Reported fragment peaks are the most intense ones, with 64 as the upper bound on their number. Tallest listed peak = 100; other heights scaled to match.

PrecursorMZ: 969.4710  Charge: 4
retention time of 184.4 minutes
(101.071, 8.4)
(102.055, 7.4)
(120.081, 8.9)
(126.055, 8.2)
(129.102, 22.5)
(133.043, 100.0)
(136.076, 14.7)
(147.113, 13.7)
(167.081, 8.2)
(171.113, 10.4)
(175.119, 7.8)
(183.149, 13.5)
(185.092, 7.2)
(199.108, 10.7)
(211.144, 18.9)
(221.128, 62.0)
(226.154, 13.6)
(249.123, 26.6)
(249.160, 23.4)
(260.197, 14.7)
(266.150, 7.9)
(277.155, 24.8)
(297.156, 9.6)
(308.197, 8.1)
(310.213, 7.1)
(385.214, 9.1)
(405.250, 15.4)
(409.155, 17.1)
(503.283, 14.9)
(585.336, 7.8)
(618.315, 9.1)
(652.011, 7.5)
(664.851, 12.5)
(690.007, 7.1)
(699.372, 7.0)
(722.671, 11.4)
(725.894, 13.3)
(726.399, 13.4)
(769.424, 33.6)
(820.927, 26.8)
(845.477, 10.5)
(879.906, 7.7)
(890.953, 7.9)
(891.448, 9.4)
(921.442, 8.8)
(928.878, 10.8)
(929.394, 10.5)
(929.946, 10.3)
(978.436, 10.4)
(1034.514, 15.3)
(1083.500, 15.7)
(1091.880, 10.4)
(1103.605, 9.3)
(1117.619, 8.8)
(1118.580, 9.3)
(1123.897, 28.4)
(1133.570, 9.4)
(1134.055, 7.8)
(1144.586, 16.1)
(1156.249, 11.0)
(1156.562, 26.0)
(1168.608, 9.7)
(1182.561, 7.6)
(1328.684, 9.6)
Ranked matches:
- TFC[Carbamidomethyl]PPPLPKPSSTTPTPLVSETGGNS[Phospho]PSDKVDNELK 70%
- TFC[Carbamidomethyl]PPPLPKPSSTTPTPLVS[Phospho]ETGGNSPSDKVDNELK 10%
- TFC[Carbamidomethyl]PPPLPKPSSTTPTPLVSET[Phospho]GGNSPSDKVDNELK 5%
Same sequence; the site is what is uncertain.
Protein match: Glutamine and serine-rich protein 1 (QSER1, Q2KHR3) | Residues: 1186-1221 | Neutral mass: 3873.855 Da
Ions assigned for the first candidate:
(101.071, 8.4) none
(102.055, 7.4) Imm-E
(120.081, 8.9) Imm-F
(126.055, 8.2) none
(129.102, 22.5) y1-H2O
(133.043, 100.0) Imm-C(cam)
(136.076, 14.7) none
(147.113, 13.7) y1
(167.081, 8.2) none
(171.113, 10.4) none
(175.119, 7.8) none
(183.149, 13.5) none
(185.092, 7.2) none
(199.108, 10.7) none
(211.144, 18.9) none
(221.128, 62.0) a2
(226.154, 13.6) none
(249.123, 26.6) b2
(249.160, 23.4) none
(260.197, 14.7) y2
(266.150, 7.9) none
(277.155, 24.8) none
(297.156, 9.6) none
(308.197, 8.1) internal PPL
(310.213, 7.1) internal PLV
(385.214, 9.1) none
(405.250, 15.4) internal PPPL
(409.155, 17.1) b3
(503.283, 14.9) y4
(585.336, 7.8) none
(618.315, 9.1) y5
(652.011, 7.5) none
(664.851, 12.5) none
(690.007, 7.1) none
(699.372, 7.0) y6-H2O
(722.671, 11.4) y20^3
(725.894, 13.3) none
(726.399, 13.4) none
(769.424, 33.6) none
(820.927, 26.8) none
(845.477, 10.5) y7
(879.906, 7.7) y17-H3PO4^2
(890.953, 7.9) none
(891.448, 9.4) none
(921.442, 8.8) none
(928.878, 10.8) none
(929.394, 10.5) none
(929.946, 10.3) none
(978.436, 10.4) y18^2
(1034.514, 15.3) y20-H3PO4^2
(1083.500, 15.7) y20^2
(1091.880, 10.4) none
(1103.605, 9.3) none
(1117.619, 8.8) none
(1118.580, 9.3) b10-NH3
(1123.897, 28.4) y32^3
(1133.570, 9.4) y22-H3PO4^2
(1134.055, 7.8) none
(1144.586, 16.1) y10
(1156.249, 11.0) y33^3
(1156.562, 26.0) none
(1168.608, 9.7) b22^2
(1182.561, 7.6) y22^2
(1328.684, 9.6) none

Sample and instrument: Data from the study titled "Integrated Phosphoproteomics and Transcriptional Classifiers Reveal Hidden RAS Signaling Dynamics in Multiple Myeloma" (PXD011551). The sample was obtained from Homo sapiens. Sample details: health: multiple myeloma; strain: MM.1S; extract: phosphopeptide enrichment (Fe3+-IMAC). Cleavage enzyme: trypsin. Fragmentation was carried out by HCD, with Q Exactive Plus as the instrument.